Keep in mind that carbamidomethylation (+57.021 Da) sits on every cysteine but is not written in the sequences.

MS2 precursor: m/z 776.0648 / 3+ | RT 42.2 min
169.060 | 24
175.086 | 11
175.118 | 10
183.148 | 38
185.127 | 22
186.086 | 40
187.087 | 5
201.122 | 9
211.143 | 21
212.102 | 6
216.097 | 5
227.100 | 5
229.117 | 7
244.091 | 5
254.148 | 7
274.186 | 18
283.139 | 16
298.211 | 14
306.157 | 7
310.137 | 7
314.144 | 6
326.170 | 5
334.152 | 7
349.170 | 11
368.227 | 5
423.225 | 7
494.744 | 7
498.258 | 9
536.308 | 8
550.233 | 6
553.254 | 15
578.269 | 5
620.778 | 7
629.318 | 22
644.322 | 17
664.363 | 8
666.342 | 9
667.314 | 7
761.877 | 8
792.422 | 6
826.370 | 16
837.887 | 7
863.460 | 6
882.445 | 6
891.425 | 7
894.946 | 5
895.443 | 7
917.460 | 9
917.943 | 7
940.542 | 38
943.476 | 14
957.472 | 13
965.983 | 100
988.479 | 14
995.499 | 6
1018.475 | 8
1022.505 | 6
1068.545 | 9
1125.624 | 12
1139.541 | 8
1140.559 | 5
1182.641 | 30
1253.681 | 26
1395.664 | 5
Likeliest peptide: GQPLPPDLLQQAK[Glutaryl]CLGFSDK
Certainty: very low
Precursor neutral mass: 2325.173 Da
Peak annotations:
349.17 y3
553.25 y5
666.34 y6
826.37 y7
1139.54 y9
1395.66 y11
917.46 y15++
965.98 y16++
1022.51 y17++
186.09 b2
283.14 b3
957.47 y16-NH3++
169.06 b2-NH3
310.14 int PPD
326.17 int PDL
423.23 int LPPD
536.31 int PPDLL
664.36 int PPDLLQ
187.09 b2 13C

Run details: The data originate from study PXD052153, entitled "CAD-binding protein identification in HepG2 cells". Species of origin: Homo sapiens. Experimental condition: strain: HepG2; material: cell lysate; genotype: stable expression of FLAG-tagged CAD; treatment: pull-down with bait FLAG-CAD; extract: anti-FLAG M2 affinity purification, on-bead tryptic digest. The protease here was trypsin. Mass spectrometer Q Exactive, fragmentation HCD.